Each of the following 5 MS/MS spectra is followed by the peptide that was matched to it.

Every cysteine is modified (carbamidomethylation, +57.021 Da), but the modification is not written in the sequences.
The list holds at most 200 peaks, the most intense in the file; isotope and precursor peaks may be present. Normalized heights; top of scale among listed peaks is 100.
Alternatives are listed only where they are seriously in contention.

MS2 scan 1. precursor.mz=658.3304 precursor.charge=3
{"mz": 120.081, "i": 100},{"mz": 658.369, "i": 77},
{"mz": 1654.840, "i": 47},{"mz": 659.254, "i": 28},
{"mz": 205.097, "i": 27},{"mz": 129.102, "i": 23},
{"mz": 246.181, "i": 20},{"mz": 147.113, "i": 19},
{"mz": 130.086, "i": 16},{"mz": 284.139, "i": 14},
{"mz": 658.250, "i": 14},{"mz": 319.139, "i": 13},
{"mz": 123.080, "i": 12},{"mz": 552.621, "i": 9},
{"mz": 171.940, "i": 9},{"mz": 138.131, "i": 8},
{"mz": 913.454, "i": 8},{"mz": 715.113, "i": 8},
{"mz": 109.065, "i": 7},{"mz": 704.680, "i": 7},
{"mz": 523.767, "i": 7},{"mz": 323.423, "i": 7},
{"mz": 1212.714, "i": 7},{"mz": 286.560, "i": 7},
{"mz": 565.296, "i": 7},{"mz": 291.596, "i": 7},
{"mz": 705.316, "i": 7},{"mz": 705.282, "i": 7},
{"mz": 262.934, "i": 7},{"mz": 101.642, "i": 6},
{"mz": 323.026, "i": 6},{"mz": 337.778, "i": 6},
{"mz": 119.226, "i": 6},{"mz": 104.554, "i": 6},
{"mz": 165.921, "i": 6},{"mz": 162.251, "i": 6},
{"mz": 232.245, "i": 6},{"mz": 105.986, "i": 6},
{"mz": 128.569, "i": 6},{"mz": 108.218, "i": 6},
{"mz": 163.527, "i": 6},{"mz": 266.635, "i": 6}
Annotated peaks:
- 147.113: y1+ +K
- 246.181: y2+ +V
- 565.296: y10++
- 1654.840: y14+
- 913.454: y16++ +GN
- 205.097: b2+ +FG
- 319.139: b3+ +N
- 129.102: y1-H2O+
- 130.086: y1-NH3+
- 284.139: int(PW)
- 120.081: immonium F
Candidate peptides:
1. FGNPWEIPRADESVEVK [fairly high, 90%]
Chemical formula: C89H133N23O28
Order not shown by the fragments: P4-I7, P8-E15

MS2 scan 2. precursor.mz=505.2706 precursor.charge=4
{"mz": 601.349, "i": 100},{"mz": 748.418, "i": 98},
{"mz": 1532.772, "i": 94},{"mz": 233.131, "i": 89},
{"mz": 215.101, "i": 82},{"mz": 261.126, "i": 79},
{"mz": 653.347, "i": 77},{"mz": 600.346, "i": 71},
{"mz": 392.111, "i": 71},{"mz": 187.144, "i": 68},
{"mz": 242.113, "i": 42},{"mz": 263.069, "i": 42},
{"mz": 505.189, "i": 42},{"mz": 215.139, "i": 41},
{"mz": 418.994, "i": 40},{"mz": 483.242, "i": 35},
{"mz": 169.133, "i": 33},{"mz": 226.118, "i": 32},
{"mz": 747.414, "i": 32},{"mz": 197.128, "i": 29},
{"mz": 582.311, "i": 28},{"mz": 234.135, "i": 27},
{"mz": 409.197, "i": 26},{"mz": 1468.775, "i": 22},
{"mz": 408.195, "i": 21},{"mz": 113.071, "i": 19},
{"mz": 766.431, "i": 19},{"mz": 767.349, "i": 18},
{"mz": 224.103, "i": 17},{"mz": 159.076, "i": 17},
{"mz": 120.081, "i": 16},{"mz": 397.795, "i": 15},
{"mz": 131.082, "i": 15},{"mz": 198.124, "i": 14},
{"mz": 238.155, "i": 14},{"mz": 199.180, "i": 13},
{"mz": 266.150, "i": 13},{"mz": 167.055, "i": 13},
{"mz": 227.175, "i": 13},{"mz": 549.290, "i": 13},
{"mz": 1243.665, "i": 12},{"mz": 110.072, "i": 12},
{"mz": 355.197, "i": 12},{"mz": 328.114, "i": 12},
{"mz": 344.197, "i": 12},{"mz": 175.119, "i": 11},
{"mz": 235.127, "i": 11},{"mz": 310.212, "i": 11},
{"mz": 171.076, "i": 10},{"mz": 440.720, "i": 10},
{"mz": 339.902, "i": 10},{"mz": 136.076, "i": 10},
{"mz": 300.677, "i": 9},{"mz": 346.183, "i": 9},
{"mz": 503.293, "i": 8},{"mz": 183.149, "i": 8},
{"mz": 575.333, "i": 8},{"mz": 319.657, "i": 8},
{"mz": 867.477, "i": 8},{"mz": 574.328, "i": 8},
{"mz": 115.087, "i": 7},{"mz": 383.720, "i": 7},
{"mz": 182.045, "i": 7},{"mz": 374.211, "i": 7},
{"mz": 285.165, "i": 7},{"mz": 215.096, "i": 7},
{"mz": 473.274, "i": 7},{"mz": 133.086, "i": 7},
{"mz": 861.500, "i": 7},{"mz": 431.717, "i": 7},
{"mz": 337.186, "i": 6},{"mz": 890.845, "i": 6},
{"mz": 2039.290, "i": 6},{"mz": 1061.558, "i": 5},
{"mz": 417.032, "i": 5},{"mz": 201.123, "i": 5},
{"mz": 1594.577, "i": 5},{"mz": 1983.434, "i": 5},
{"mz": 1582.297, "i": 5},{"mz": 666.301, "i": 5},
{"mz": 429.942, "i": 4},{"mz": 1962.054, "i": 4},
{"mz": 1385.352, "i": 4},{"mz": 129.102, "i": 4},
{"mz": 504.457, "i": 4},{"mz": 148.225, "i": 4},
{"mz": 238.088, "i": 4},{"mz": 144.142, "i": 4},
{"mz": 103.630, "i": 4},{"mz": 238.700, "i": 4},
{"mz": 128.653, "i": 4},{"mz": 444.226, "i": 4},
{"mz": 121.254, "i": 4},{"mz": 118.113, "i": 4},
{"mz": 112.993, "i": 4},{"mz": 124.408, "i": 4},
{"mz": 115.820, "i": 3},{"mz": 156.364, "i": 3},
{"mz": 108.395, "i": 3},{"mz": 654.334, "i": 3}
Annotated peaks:
- 175.119: y1+ +R
- 346.183: y3+ +NG
- 483.242: y4+ +H
- 582.311: y5+ +V
- 653.347: y6+ +A
- 766.431: y7+ +I
- 383.720: y7++
- 867.477: y8+ +T
- 1061.558: y10+ +GH
- 654.334: y12++ +M(ox)V
- 1532.772: y14+ +PQ
- 549.290: y15+++ +L
- 159.076: b2+ +AS
- 1243.665: y12-CH4SO+
- 1468.775: y14-CH4SO+
- 242.113: b3-H2O+
- 355.197: b4-H2O+
- 131.082: a2+
- 666.301: int(PQM(ox)VGH)
- 110.072: immonium H
Candidate peptides:
1. ASTILPQM(ox)VGHTIAVHNGR [high, 99%]
Chemical formula: C86H144N28O26S
Order not shown by the fragments: A1-S2, T3-I4, P6-Q7, M8-V9, G10-H11, N17-G18

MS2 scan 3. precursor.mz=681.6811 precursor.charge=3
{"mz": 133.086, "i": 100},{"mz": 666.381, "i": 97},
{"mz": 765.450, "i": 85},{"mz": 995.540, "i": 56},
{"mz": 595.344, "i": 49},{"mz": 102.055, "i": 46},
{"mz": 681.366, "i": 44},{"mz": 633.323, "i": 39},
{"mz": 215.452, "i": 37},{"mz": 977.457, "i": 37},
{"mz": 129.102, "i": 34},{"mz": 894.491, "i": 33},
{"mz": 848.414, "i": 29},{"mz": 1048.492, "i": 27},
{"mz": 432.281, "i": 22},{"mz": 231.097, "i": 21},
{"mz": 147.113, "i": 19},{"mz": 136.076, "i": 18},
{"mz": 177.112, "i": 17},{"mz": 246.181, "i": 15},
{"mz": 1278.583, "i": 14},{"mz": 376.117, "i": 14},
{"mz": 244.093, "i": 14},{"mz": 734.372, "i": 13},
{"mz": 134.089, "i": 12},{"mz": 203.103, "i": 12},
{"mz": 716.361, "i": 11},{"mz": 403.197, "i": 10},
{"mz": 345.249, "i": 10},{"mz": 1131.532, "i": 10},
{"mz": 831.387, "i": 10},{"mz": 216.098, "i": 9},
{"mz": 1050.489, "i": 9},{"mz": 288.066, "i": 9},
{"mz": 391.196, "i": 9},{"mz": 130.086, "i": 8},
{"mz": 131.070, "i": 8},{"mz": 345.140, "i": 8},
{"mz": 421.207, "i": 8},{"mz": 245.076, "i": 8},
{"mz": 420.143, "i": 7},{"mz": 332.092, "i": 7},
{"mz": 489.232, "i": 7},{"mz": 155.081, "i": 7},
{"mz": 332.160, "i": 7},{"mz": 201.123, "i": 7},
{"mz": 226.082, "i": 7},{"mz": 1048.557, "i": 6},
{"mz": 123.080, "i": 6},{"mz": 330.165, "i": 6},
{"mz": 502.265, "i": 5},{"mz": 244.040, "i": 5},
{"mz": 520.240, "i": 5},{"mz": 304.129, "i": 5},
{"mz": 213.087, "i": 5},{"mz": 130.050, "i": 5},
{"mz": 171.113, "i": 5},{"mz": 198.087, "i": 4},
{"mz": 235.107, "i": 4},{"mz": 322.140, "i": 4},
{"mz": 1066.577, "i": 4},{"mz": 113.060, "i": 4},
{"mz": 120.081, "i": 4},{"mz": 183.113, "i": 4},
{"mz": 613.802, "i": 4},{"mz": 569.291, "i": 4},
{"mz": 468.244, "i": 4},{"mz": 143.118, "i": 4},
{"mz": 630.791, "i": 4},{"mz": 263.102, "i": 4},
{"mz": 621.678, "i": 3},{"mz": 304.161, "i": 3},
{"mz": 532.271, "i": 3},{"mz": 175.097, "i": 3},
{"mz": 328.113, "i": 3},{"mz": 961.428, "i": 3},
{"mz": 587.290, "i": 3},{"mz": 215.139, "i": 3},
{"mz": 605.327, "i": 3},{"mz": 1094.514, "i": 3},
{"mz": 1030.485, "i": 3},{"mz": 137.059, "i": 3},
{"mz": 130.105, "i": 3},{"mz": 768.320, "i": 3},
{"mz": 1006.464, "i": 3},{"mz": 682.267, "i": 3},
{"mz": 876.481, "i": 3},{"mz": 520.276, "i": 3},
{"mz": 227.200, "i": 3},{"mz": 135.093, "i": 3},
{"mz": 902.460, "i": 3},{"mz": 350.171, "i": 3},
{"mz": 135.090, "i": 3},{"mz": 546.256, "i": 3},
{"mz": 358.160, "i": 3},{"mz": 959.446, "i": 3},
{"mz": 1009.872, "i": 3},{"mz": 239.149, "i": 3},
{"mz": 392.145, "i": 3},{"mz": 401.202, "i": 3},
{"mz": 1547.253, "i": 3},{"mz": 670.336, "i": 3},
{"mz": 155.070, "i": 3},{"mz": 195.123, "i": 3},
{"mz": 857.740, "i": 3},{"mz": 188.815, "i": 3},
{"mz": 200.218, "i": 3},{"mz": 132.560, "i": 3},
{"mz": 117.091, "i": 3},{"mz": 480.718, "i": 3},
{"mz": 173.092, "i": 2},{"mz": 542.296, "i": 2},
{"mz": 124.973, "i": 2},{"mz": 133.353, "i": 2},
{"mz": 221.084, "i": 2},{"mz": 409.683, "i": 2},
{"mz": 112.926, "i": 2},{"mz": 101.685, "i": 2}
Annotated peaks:
- 147.113: y1+ +K
- 246.181: y2+ +V
- 345.249: y3+ +V
- 432.281: y4+ +S
- 595.344: y5+ +Y
- 666.381: y6+ +A
- 765.450: y7+ +V
- 894.491: y8+ +E
- 995.540: y9+ +T
- 1066.577: y10+ +A
- 391.196: b3+ +KFD
- 520.240: b4+ +E
- 633.323: b5+ +I
- 734.372: b6+ +T
- 848.414: b7+ +N
- 977.457: b8+ +E
- 489.232: b8++
- 1048.492: b9+ +A
- 1278.583: b11+ +TE
- 129.102: y1-H2O+
- 130.086: y1-NH3+
- 876.481: y8-H2O+
- 1048.557: y10-H2O+
- 716.361: b6-H2O+
- 831.387: b7-NH3+
- 959.446: b8-H2O+
- 480.718: b8-NH3++
- 1030.485: b9-H2O+
- 1131.532: b10-H2O+
- 630.791: b11-H2O++
- 605.327: a5+
- 143.118: int(VA-CO)
- 155.081: int(AT-H2O)
- 171.113: int(VA)
- 173.092: int(AT)
- 198.087: int(TN-H2O)
- 203.103: int(TE-CO)
- 213.087: int(TE-H2O)
- 215.139: int(IT)
- 216.098: int(TN)
- 226.082: int(NE-H2O)
- 231.097: int(TE)
- 235.107: int(AY)
- 244.093: int(NE)
- 245.076: int(DE)
- 263.102: int(FD)
- 304.129: int(AYS-H2O)
- 322.140: int(AYS)
- 330.165: int(TEV)
- 332.160: int(YSV-H2O)
- 345.140: int(TNE)
- 350.171: int(YSV)
- 358.160: int(DEI)
- 392.145: int(FDE)
- 401.202: int(ATEV)
- 421.207: int(VAYS)
- 102.055: immonium E
- 120.081: immonium F
- 136.076: immonium Y
- 130.105: y1-H2O+ iso1
Candidate peptides:
1. KFDEITNEATEVAYSVVK [high, 99%]
Chemical formula: C91H143N21O32
Order not shown by the fragments: K1-D3

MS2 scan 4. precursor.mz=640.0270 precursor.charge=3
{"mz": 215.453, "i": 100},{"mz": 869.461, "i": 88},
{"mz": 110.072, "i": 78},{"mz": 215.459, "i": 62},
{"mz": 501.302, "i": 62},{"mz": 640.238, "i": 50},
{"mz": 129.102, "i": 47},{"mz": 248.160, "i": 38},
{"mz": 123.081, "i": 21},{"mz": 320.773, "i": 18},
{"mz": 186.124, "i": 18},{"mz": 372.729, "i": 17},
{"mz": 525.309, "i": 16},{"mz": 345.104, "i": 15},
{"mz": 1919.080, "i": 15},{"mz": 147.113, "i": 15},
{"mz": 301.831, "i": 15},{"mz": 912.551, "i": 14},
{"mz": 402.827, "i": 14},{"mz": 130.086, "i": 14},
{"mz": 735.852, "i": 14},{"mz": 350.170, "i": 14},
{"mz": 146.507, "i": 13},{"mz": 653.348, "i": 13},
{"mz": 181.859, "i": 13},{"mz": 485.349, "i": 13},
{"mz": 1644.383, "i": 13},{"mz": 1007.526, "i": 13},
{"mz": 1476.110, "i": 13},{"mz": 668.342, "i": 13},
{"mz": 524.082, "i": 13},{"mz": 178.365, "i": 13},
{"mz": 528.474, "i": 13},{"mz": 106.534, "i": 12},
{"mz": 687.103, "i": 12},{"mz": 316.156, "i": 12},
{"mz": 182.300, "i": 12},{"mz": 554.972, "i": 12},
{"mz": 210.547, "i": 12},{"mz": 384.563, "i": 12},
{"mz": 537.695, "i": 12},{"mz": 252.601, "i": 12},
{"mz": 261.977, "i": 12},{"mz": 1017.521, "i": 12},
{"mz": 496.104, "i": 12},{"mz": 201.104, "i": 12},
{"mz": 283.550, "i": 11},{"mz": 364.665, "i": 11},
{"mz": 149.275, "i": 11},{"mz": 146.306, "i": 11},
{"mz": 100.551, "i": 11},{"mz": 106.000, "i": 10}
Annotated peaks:
- 147.113: y1+ +K
- 248.160: y2+ +T
- 501.302: y5+ +PGV
- 912.551: y9+
- 525.309: y10++ +H
- 869.461: b7+
- 129.102: y1-H2O+
- 130.086: y1-NH3+
- 186.124: a2+
- 110.072: immonium H
Candidate peptides:
1. NVLREWAHQGLLPGVTK [fairly high, 90%]
Chemical formula: C87H140N26O23
Order not shown by the fragments: N1-A7, Q9-L12, P13-V15

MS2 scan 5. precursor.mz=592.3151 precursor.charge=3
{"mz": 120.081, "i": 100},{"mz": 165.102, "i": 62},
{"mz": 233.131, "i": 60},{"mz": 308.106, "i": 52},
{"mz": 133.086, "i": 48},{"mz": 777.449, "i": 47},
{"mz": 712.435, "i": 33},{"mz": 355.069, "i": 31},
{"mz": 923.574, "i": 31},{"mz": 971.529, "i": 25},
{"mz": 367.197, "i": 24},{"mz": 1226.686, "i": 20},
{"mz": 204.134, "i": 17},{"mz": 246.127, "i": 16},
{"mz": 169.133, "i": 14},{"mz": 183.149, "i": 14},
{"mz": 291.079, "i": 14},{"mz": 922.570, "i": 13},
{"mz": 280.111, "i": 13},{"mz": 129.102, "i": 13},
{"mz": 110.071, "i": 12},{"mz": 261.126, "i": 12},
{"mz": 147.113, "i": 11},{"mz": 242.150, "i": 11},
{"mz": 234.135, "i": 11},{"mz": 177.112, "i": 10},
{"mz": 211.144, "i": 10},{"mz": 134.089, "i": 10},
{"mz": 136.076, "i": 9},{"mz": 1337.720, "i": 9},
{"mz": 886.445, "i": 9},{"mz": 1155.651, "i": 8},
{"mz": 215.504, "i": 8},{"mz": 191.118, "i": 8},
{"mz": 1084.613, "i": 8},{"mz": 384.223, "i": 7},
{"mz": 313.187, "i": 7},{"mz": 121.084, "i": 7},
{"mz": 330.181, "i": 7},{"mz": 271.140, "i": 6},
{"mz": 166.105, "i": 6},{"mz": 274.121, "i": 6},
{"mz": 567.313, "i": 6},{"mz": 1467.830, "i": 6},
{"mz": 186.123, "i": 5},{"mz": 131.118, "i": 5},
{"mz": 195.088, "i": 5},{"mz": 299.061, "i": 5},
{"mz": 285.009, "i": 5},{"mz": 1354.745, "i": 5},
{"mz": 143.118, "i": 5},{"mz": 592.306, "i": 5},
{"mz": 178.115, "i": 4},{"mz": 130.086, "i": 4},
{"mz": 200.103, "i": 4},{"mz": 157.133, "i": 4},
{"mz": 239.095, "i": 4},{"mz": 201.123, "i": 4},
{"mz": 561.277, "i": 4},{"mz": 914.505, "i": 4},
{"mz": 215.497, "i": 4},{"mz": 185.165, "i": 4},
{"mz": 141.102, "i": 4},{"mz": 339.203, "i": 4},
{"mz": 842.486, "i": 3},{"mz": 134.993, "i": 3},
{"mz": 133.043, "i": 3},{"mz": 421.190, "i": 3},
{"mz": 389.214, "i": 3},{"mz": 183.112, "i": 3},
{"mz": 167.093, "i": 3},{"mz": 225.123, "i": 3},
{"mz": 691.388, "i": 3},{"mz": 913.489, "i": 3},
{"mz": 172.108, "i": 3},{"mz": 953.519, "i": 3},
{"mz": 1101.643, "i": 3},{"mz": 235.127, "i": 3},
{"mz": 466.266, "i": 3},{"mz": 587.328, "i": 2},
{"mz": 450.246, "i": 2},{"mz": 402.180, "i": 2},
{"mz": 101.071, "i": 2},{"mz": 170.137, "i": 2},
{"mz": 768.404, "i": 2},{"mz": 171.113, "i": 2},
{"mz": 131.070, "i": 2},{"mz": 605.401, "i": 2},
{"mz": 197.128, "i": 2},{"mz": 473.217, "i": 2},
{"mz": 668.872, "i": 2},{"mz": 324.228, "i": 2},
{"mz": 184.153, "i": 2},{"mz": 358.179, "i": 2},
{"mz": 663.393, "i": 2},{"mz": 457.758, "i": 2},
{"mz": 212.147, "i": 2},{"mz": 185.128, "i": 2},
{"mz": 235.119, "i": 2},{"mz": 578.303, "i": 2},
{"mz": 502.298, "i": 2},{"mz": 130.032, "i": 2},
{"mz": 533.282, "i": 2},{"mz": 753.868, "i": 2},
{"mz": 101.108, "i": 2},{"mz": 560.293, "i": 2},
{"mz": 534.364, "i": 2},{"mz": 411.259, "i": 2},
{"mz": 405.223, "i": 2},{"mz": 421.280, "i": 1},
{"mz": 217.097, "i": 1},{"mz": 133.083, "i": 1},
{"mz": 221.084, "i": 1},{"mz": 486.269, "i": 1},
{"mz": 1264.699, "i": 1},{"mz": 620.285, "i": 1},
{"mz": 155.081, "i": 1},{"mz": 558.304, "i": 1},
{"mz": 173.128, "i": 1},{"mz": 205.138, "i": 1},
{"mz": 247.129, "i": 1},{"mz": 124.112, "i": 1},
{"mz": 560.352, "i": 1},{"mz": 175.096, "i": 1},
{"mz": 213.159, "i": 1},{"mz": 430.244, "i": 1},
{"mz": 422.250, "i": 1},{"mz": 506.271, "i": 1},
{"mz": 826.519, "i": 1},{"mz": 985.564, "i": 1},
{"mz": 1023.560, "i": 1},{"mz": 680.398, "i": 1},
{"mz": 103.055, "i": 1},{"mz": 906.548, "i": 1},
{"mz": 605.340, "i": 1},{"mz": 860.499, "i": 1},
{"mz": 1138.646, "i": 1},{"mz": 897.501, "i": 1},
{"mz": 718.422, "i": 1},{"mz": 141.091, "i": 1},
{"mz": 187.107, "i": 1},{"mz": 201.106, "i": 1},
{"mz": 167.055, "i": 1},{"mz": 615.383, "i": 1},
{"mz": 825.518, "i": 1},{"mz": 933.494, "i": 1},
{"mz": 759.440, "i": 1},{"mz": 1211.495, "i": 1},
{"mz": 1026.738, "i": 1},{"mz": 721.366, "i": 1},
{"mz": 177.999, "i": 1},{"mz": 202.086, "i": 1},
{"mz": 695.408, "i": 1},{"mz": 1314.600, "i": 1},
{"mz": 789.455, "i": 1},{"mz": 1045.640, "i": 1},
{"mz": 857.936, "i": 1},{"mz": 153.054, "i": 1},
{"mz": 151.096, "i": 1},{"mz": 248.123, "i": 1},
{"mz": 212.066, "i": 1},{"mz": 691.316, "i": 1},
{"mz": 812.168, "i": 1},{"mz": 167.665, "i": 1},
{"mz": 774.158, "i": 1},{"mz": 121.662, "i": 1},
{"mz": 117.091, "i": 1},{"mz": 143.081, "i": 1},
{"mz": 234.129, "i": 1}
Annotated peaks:
- 147.113: y1+ +K
- 204.134: y2+ +G
- 367.197: y3+ +Y
- 466.266: y4+ +V
- 567.313: y5+ +T
- 680.398: y6+ +L
- 777.449: y7+ +P
- 914.505: y8+ +H
- 457.758: y8++
- 971.529: y9+ +G
- 486.269: y9++
- 1084.613: y10+ +I
- 1155.651: y11+ +A
- 1226.686: y12+ +A
- 1354.745: y13+ +Q
- 1467.830: y14+ +I
- 308.106: b2+ +FC
- 421.190: b3+ +I
- 620.285: b5+ +QA
- 691.316: b6+ +A
- 129.102: y1-H2O+
- 130.086: y1-NH3+
- 186.123: y2-H2O+
- 187.107: y2-NH3+
- 225.123: y4-NH3++
- 759.440: y7-H2O+
- 953.519: y9-H2O+
- 605.340: y12-NH3++
- 1337.720: y13-NH3+
- 668.872: y13-H2O++
- 280.111: a2+
- 242.150: int(AIG)
- 271.140: int(QAA)
- 313.187: int(IQA)
- 384.223: int(IQAA)
- 402.180: int(CIQ)
- 405.223: int(IGHP)
- 411.259: int(PLTV)
- 473.217: int(CIQA)
- 101.071: immonium Q
- 101.108: immonium K
- 110.071: immonium H
- 120.081: immonium F
- 133.043: immonium C(cam)
- 136.076: immonium Y
- 121.084: immonium F iso1
- 205.138: y2+ iso1
Candidate peptides:
1. FCIQAAIGHPLTVYGK [high, 99%]
Chemical formula: C82H127N21O21S
Order not shown by the fragments: F1-C2

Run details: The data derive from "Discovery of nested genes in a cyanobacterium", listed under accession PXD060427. The sample analysed here came from Synechocystis sp. PCC 6803. High-density culture, rhamnose induction 24 h, bead lysis, DDM solubilisation, anti-FLAG M2 co-IP, FLAG peptide elution; Lys-C/trypsin digestion, StageTip cleanup; EASY-nLC 1200 C18 36 min gradient, Q Exactive HF DDA top7 HCD. Digestion protease: trypsin. Instrument of acquisition: Q Exactive HF. These are deconvoluted peaks, so an ion of higher charge, the precursor included, can appear at its 1+ m/z.